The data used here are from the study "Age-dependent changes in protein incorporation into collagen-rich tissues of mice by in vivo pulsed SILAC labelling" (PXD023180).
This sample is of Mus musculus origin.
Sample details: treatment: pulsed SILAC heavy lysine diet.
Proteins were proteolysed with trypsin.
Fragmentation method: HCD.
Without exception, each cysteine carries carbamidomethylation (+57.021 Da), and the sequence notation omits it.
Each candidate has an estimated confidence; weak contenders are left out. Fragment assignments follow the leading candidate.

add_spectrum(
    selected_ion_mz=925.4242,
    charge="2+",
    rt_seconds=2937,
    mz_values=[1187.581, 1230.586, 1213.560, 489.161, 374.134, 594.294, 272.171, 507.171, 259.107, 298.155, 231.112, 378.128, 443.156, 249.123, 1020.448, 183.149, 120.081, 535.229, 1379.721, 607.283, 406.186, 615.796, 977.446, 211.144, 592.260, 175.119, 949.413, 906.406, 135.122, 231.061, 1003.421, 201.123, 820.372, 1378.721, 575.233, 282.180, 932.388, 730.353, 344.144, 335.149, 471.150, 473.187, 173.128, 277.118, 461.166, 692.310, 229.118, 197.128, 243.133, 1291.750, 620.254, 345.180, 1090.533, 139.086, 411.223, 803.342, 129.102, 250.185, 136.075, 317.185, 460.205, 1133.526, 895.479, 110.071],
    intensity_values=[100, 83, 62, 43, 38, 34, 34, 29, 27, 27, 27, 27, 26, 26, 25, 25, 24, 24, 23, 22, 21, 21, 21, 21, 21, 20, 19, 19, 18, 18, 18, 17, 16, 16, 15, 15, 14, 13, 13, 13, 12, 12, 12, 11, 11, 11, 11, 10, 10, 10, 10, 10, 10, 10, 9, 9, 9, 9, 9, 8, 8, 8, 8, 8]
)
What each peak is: y1 +R = 175.12; y2 +C = 335.15; y3 +A = 406.19; y4 +E = 535.23; y5 +R(+0.98) = 692.31; y6 +Q = 820.37; y7 +E = 949.41; y8 +A = 1020.45; y9 +L = 1133.53; y10 +P = 1230.59; y10(2+) = 615.80; b2 +EF = 277.12; b4 +DD = 507.17; b5 +L = 620.25; y6-NH3 = 803.34; y7-NH3 = 932.39; y8-NH3 = 1003.42; y10-NH3 = 1213.56; y10-NH3(2+) = 607.28; b2-H2O = 259.11; b3-H2O = 374.13; b4-H2O = 489.16; a2 = 249.12; a5 = 592.26; int LP-CO = 183.15; int DL-CO = 201.12; int LP = 211.14; int DL = 229.12; int DD = 231.06; int PLA = 282.18; int DDL = 344.14; int FDD = 378.13; int PLAE = 411.22; immonium F = 120.08
ID: EFDDLPLAEQR(+0.98)EACR
Probability correct: 0.90
Not ruled out: none close
Modified residues: citrullination on R11
Formula: C77H120N22O29S
Theoretical neutral mass: 1848.8312 Da
Mass error: +1.4 ppm
Bond coverage: 12 of 14
From protein: Sarcoplasmic/endoplasmic reticulum calcium ATPase 1 (Atp2a1, Q8R429)
Residues: 657-671
Measured neutral mass: 1848.834 Da